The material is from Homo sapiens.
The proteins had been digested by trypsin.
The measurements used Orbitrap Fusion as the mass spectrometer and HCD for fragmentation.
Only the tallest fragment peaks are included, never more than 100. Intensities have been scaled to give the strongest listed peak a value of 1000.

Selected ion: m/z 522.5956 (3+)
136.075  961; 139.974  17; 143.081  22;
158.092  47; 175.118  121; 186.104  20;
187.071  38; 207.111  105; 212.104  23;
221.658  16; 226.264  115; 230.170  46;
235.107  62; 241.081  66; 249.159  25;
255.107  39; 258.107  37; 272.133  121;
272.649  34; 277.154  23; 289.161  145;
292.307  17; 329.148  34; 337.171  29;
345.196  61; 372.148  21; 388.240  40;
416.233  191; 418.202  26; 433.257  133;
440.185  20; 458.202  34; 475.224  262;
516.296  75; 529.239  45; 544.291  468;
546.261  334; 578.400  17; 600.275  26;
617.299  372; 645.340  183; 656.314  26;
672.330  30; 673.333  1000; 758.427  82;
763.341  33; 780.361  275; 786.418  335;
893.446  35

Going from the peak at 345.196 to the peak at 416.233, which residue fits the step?
The gap equals 71.037 and corresponds to alanine (A), which has a residue mass of 71.037.

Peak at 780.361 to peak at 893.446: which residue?
Delta = 113.085; match: leucine or isoleucine (L/I) (residue mass 113.084).

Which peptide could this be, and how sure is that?
[TMT6plex]-DAQELYAAGENR
Confidence: high, 99%

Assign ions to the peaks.
mz,ion
136.075,imm(Y)
143.081,int(AA)
158.092,y1-NH3
175.118,y1
187.071,int(GE)
207.111,int(YA-CO)
230.170,whole tag
235.107,int(YA)
249.159,int(LY-CO)
258.107,int(QE)
272.133,y2-NH3
277.154,int(LY)
289.161,y2
345.196,b1
372.148,int(AGEN)
388.240,a2
416.233,b2
418.202,y3
458.202,y4-NH3
475.224,y4
516.296,a3
529.239,y5-NH3
544.291,b3
546.261,y5
600.275,y6-NH3
617.299,y6
645.340,a4
673.333,b4
758.427,a5
763.341,y7-NH3
780.361,y7
786.418,b5
893.446,y8

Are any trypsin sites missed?
No site was missed.

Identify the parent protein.
Annexin A11 (ANXA11, P50995), residues 360 to 371.

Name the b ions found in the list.
b1, b2, b3, b4 and b5.

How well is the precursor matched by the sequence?
Calculation gives m/z 522.5968, hence an error of -2.2 ppm.